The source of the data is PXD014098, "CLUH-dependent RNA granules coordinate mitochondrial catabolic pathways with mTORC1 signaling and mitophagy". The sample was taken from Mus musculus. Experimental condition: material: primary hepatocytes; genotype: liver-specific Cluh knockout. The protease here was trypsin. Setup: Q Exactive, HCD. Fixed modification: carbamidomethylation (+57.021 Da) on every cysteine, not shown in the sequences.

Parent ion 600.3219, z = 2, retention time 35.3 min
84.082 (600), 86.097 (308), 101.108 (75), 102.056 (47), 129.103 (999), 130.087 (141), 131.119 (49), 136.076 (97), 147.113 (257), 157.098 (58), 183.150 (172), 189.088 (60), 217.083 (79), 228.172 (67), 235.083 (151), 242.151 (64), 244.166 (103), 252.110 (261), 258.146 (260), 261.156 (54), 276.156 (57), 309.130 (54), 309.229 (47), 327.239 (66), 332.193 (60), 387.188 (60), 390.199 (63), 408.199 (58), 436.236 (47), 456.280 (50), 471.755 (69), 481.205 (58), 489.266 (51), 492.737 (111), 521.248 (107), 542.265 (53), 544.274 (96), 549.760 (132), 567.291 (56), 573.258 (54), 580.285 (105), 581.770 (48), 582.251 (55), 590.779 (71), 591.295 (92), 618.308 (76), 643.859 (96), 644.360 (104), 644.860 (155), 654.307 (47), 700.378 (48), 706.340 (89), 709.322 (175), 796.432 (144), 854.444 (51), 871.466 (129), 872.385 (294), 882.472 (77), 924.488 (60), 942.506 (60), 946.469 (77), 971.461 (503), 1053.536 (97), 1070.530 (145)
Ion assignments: 129.103 is y1-H2O+; 84.082 is imm K-NH3; 86.097 is imm L/I; 258.146 is b3+; 147.113 is y1+; 796.432 is b8+; 130.087 is y1-NH3+; 871.466 is y7+; 1053.536 is b10+; 618.308 is y5+; 101.108 is imm K; 471.755 is y8++; 242.151 is internal GLA; 942.506 is y8+; 387.188 is y3-NH3+; 924.488 is b9+; 276.156 is y2+; 854.444 is y7-NH3+; 436.236 is y7++; 102.056 is imm E
Suggested sequence: SGLAPRVDQEK
How sure: almost certain
Lower-ranked matches: none found
Calculated mass: 1198.6306 Da
Explained intensity: 45%
Bonds covered: 6 of 10
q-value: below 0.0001
Precursor neutral mass: 1198.629 Da